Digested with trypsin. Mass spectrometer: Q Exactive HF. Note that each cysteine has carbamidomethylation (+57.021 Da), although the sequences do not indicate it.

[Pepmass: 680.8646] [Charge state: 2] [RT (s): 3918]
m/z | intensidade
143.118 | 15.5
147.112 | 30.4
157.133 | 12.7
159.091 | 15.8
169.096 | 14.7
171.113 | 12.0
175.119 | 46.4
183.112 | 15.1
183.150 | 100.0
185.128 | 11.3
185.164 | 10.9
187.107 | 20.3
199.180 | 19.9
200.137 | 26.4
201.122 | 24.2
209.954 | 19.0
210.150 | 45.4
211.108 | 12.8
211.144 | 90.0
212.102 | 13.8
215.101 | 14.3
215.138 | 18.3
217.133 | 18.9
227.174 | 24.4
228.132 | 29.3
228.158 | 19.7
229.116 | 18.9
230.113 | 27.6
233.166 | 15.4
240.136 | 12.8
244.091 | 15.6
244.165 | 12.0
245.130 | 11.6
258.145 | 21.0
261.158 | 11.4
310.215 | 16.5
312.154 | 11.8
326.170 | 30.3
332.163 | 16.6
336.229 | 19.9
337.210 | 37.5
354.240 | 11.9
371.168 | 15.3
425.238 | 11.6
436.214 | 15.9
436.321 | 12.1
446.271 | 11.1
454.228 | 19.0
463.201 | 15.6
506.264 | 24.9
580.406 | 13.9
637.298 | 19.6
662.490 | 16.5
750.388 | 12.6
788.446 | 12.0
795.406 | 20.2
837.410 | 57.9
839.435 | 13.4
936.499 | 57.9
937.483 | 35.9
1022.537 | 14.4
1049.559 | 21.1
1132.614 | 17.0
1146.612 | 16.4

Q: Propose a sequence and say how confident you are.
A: VDPLVSLMMVEK (confidence 0.99)

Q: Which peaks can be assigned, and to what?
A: 147.112 y1+; 187.107 a2+; 215.101 b2+; 258.145 y2-H2O+; 312.154 b3+; 326.170 internal-DPL; 332.163 internal-SLM; 425.238 b4+; 463.201 internal-SLMM; 506.264 y4+; 637.298 y5+; 750.388 y6+; 837.410 y7+; 936.499 y8+; 1049.559 y9+; 1146.612 y10+

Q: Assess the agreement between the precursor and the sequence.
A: With a calculated m/z of 680.8644, the error comes to +0.3 ppm.